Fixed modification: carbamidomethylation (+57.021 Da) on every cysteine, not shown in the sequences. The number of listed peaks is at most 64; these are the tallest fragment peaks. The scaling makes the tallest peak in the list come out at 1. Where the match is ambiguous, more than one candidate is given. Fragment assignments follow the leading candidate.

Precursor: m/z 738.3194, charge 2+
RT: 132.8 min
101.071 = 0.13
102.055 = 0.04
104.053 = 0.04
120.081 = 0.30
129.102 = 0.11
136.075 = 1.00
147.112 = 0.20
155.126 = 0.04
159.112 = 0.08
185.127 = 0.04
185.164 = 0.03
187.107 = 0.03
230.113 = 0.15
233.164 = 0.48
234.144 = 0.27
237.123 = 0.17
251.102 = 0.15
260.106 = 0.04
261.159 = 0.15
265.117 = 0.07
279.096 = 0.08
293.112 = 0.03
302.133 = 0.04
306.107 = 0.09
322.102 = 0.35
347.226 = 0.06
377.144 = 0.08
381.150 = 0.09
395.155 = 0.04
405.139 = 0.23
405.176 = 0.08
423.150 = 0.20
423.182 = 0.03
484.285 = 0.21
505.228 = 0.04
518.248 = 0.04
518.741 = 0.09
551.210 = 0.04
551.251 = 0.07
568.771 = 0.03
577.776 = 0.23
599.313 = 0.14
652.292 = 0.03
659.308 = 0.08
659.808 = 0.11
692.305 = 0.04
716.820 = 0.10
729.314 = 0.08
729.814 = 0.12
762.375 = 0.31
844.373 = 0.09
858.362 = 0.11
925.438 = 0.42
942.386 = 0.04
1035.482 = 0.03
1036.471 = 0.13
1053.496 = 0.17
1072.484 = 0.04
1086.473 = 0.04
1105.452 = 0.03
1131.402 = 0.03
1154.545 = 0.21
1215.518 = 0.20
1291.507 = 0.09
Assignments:
147.11	y1 +K
234.14	y2 +S
347.23	y3 +I
484.29	y4 +H
599.31	y5 +D
762.38	y6 +Y
925.44	y7 +Y
1053.50	y8 +Q
1154.55	y9 +T
577.78	y9++
659.31	y10++ +Y
322.10	b2 +[Carbamyl]-DY
423.15	b3 +T
551.21	b4 +Q
129.10	y1-H2O
1035.48	y8-H2O
1036.47	y8-NH3
518.25	y8-H2O++
518.74	y8-NH3++
568.77	y9-H2O++
405.14	b3-H2O
395.16	a3
729.31	prec-H2O++
729.81	prec-NH3++
230.11	TQ internal
237.12	YT-CO internal
251.10	YD-CO internal
265.12	YT internal
279.10	YD internal
101.07	Imm-Q
136.08	Imm-Y
659.81	y10++ isotope
Suggested sequence: [Carbamyl]-DYTQYYDHISK (very likely, 90%)
Formula: C66H90N16O23 | Calculated mass: 1474.6365 Da | Protein match: Translation initiation factor eIF2 assembly protein (CDC123, O75794) | Organism: Homo sapiens | Neutral mass: 1474.624 Da | Order not shown by the fragments: none

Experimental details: The biological source of the sample is Homo sapiens. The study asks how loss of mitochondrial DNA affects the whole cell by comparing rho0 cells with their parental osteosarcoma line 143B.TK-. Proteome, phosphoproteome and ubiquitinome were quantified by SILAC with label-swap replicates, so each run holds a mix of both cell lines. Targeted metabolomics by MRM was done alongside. Enzyme: trypsin. Fragment ions were generated by HCD.